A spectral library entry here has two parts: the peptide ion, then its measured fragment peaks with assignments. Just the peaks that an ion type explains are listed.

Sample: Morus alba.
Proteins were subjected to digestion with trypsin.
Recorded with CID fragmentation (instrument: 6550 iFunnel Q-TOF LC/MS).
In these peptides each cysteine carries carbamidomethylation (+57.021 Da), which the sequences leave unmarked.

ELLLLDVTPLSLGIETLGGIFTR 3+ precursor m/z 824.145
70.064	11	imm. P
86.096	100	imm. L/I
102.055	11	a1
175.116	27	y1
215.136	9	a2
243.131	29	b2
276.164	28	y2
338.208	11	b3-H2O
344.180	6	IET internal
356.213	21	b3
423.233	24	y3
451.290	12	b4-H2O
455.282	12	LLLD internal
469.294	12	b4
536.316	14	y4
582.385	18	b5
593.342	24	y5
650.360	78	y6
763.441	14	y7
778.434	6	y15-H2O 2+
796.482	16	b7
837.974	7	y16 2+
838.482	10	y16 2+ 13C
864.488	21	y8
878.501	6	y17-H2O 2+
879.513	9	b8-H2O
897.523	11	b8
992.556	7	y19-H2O 2+
993.536	8	y9
994.548	9	y9 13C
1106.626	6	y10
1163.638	6	y11
1176.680	6	b11-H2O
1363.746	6	y13
1364.789	10	b13
Conf.: very strong, 99%

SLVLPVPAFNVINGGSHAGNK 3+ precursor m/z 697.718
70.063	5	imm. P
72.080	34	imm. V
73.082	3	imm. V 13C
86.095	27	imm. L/I
87.054	5	imm. N
120.079	10	imm. F
173.126	52	a2
185.164	13	LV-CO internal
201.123	100	b2
213.158	10	LV internal
300.191	95	b3
310.212	6	VLP internal
318.174	9	y3
385.281	4	a4
413.272	24	b4
512.289	6	PVPAF internal
529.279	4	PAFNV internal
657.824	9	y13 2+
733.354	7	y15-NH3 2+
741.875	39	y15 2+
742.377	51	y15 2+ 13C
791.416	6	y16 2+
831.427	4	y17-NH3 2+
839.935	68	y17 2+
841.393	8	y9
896.478	26	y18 2+
946.016	4	y19 2+
946.520	9	y19 2+ 13C
954.470	9	y10
1167.572	4	y12
Conf.: very strong, 99%

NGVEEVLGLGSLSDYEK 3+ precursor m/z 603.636
72.080	22	imm. V
86.095	100	imm. L/I
88.038	9	imm. D
129.102	5	y1-H2O
136.075	7	imm. Y
144.077	6	a2
172.069	11	b2
358.161	10	VEE internal
377.687	6	y6 2+
439.223	7	y3
525.761	4	y10-H2O 2+
526.257	6	y10-NH3 2+
554.245	8	y4
628.295	5	b6
641.280	18	y5
754.354	5	y6
781.371	9	b8-NH3
798.397	16	b8
841.385	10	y7
898.411	20	y8
1055.523	5	b11
1068.521	8	y10
Conf.: very strong, 99%